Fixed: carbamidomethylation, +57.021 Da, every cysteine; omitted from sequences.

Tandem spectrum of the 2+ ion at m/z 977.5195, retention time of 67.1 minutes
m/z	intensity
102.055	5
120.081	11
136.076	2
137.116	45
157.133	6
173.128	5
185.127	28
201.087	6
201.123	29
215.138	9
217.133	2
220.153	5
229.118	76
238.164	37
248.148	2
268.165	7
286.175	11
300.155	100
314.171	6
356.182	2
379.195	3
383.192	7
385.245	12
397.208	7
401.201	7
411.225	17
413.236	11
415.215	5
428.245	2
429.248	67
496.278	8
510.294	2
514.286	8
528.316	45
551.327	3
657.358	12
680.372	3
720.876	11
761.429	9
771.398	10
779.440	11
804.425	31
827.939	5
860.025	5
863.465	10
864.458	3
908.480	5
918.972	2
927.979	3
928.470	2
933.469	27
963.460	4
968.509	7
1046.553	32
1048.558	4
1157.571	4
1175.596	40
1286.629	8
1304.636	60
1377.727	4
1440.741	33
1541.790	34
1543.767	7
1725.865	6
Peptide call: VEALTK[+8.0142]EELEFEVPFR[+10.0083]
Probability: 99%
Modifications: a heavy SILAC label on K6 and a heavy SILAC label on R16
Calculated monoisotopic mass: 1953.0214 Da
Precursor mass error: +1.6 ppm
Share of listed intensity explained: 84%
Protein match: FACT complex subunit SPT16 (SUPT16H, Q9Y5B9)
Residues: 787-802
Taxon: Homo sapiens
Observed mass: 1953.024 Da
Residues whose order the peaks leave open: P14-F15
Fragment assignments:
102.06	E immonium
120.08	F immonium
185.13	y(1)+
201.09	EA internal
201.12	a(2)+
215.14	LT internal
220.15	TK[+8.0142]-H2O internal
229.12	b(2)+
238.16	TK[+8.0142] internal
268.17	ALT-H2O internal
286.18	ALT internal
300.16	b(3)+
314.17	EAL internal
385.25	a(4)+
413.24	b(4)+
415.22	EALT internal
429.25	y(3)+
496.28	b(5)-H2O+
514.29	b(5)+
528.32	y(4)+
657.36	y(5)+
720.88	y(11)++
761.43	b(7)-H2O+
771.40	y(12)++
779.44	b(7)+
804.43	y(6)+
827.94	y(13)++
863.47	y(14)++
908.48	b(8)+
918.97	y(15)-H2O++
927.98	y(15)++
933.47	y(7)+
968.51	p-H2O++
1046.55	y(8)+
1175.60	y(9)+
1286.63	y(10)-H2O+
1304.64	y(10)+
1440.74	y(11)+
1541.79	y(12)+

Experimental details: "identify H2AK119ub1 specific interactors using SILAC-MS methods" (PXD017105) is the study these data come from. Taxon: Homo sapiens. Sample conditions: strain: HEK293T; material: nuclear extract pull-down; extract: mononucleosome pull-down, in-gel digest; bait: H2AK119ub1 mononucleosome and unmodified H2A mononucleosome mixed. The peptides result from digestion with trypsin. Acquisition details: instrument Q Exactive, fragmentation HCD.